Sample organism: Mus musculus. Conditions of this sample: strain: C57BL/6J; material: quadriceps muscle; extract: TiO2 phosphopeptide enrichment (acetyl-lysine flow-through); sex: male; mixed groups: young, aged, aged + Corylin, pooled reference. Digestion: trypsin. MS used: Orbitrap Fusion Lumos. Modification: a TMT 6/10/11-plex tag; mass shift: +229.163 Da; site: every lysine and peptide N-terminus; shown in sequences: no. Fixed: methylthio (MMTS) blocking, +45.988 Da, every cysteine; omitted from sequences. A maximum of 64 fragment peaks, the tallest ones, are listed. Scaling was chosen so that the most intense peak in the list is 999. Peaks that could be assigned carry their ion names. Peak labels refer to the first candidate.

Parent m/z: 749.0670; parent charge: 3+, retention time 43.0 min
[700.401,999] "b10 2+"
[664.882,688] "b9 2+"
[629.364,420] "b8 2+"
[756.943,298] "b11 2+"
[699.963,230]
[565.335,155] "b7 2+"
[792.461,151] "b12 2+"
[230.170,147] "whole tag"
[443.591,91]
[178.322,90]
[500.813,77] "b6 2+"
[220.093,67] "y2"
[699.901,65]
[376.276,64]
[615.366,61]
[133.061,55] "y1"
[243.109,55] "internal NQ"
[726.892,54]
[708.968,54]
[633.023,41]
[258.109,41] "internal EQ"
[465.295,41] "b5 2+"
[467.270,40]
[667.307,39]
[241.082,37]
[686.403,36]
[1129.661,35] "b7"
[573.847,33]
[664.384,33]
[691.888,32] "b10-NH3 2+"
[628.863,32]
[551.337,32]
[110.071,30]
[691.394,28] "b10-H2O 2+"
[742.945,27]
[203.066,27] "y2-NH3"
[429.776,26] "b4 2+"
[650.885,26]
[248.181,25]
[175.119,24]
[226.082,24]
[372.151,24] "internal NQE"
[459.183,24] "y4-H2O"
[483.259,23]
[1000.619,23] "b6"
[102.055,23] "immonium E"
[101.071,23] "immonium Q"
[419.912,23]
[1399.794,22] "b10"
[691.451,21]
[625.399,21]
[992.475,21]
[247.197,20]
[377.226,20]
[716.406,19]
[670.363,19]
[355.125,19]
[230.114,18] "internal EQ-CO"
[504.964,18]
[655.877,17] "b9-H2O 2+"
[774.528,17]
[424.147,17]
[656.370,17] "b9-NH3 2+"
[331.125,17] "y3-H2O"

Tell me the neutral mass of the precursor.
That works out to 2244.179 Da: (m/z − 1.00728) × 3.

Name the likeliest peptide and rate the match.
AKAEAAEQAALAANQESN 99%

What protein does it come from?
Junctophilin-2 (Jph2, Q9ET78), residues 390 to 407.